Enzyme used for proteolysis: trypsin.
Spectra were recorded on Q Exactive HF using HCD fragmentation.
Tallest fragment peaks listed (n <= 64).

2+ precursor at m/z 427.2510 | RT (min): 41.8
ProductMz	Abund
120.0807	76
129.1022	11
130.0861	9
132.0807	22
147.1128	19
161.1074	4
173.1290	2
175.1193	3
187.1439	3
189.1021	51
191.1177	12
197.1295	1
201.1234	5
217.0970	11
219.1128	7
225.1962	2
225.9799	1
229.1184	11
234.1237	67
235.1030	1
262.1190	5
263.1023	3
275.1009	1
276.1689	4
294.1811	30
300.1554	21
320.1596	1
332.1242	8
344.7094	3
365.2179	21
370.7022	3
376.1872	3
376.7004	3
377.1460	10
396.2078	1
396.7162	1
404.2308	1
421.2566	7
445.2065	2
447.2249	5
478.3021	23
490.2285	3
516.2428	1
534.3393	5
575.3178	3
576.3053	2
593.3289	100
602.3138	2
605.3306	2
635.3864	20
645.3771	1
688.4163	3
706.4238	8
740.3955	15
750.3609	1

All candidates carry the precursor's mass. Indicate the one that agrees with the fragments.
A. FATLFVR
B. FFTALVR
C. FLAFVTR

Chosen: A (FATLFVR).

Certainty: 99%
Assigned peaks:
Imm-F: 120.0807
y1: 175.1193
a2: 191.1177
b2: 219.1128
b3: 320.1596
y6-H2O^2+: 344.7094
y3-NH3: 404.2308
y3: 421.2566
y4: 534.3393
y5: 635.3864
y6-H2O: 688.4163
y6: 706.4238